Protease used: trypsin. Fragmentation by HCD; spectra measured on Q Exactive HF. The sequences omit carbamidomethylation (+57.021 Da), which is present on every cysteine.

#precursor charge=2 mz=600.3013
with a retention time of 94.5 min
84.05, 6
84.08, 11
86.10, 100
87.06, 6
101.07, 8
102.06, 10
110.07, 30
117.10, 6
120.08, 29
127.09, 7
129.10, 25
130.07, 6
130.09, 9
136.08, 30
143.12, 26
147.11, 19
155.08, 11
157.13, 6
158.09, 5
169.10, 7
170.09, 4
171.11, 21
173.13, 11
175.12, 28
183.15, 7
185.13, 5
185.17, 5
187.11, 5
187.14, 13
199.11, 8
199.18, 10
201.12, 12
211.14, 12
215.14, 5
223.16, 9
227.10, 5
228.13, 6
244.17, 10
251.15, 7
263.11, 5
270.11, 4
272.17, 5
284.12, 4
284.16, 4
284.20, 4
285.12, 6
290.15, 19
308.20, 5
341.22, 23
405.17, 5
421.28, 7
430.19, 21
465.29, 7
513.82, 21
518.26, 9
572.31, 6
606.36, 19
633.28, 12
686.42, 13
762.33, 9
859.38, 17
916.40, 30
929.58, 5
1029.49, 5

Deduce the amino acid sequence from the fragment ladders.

For precursor m/z 600.3013 and charge 2+: neutral mass 1198.588 Da.

y series, reading in from the C-terminus, initial value water plus a proton (19.018):
y1 175.12: +156.10 = R
y2 290.15: +115.03 = D
y3 405.17: +115.02 = D
y4 518.26: +113.09 = L/I
y5 633.28: +115.02 = D
y6 762.33: +129.05 = E
y7 859.38: +97.05 = P
y8 916.40: +57.02 = G
y9 1029.49: +113.09 = L/I
From the final y ion to the full peptide (MH+): 170.11 = possibly A + V, or G + L/I (order not shown)

b ions read from the N-terminal end; the starting point is a proton (1.007):
b2 171.11: +170.10 = possibly A + V, or G + L/I (order not shown)
b3 284.20: +113.09 = L/I
b4 341.22: +57.02 = G

Sequence with mass gaps: {170.10}LGPEDLDDR. I and L are not distinguished.

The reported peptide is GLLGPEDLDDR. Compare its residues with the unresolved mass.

GL accounts for the 170.10 gap (calc. 170.106).
Total: 1198.583 Da calculated, 1198.588 Da from the precursor.

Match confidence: 99%
Identified fragments:
84.05,imm. E-H2O
86.10,imm. L/I
102.06,imm. E
127.09,int GP-CO
143.12,a2
155.08,int GP
158.09,y1-NH3
171.11,b2
175.12,y1
199.11,int PE-CO
227.10,int PE
284.12,int GPE
284.20,b3
290.15,y2
341.22,b4
405.17,y3
430.19,y7++
518.26,y4
633.28,y5
762.33,y6
859.38,y7
916.40,y8
1029.49,y9